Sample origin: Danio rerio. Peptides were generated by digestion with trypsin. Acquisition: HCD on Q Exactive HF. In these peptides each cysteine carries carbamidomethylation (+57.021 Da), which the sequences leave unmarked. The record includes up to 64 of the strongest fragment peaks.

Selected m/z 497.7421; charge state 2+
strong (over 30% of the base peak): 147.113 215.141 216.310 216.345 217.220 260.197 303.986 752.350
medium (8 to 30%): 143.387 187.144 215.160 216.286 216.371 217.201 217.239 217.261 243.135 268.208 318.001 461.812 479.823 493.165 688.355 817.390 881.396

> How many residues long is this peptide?
8 amino acid residues.

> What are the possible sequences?
LEM(ox)ETDIK (prob. 0.98)

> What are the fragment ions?
215.141 = a2; 260.197 = y2; 752.350 = y6; 147.113 = y1; 688.355 = y6-64; 243.135 = b2; 881.396 = y7; 817.390 = y7-64

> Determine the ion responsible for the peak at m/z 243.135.
Identity of m/z 243.135: b2 - the first 2 residues (LE), charge 1+.